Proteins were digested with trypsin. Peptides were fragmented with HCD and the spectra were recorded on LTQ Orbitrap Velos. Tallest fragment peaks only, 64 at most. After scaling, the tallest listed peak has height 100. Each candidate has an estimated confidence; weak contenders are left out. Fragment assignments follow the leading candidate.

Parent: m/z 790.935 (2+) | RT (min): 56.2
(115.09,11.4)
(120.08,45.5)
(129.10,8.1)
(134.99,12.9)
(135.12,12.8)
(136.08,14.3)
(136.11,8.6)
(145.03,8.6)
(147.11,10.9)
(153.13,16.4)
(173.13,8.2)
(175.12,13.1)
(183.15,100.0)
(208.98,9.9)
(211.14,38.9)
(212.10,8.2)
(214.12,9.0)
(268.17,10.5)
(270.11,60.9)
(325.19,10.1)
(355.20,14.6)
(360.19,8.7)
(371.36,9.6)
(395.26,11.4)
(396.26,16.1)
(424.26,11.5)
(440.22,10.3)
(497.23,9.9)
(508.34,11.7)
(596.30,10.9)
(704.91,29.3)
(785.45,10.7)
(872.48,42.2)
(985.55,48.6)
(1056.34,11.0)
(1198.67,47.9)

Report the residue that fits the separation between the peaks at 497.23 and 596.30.
The step is 99.07; valine (V) has residue mass 99.07 and matches it.

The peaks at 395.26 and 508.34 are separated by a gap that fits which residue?
The distance between the peaks is 113.08, which fits the residue mass of leucine or isoleucine (L/I), 113.08.

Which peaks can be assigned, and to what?
- 153.13: y1
- 395.26: y3
- 508.34: y4
- 785.45: y6
- 872.48: y7
- 985.55: y8
- 1198.67: y11
- 704.91: y13²⁺
- 270.11: b3
- 440.22: b5
- 497.23: b6
- 596.30: b7
- 135.12: y1-H2O
- 136.11: y1-NH3
- 183.15: internal PL-CO
- 211.14: internal PL
- 214.12: internal GGV
- 268.17: internal PLG
- 424.26: internal PLGGV
- 136.08: imm. Y

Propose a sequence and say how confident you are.
GDPLGGVISNYLLEK(+6)
Probability correct: 0.99

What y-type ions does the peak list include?
y1, y3, y4, y6, y7, y8, y11 and y13.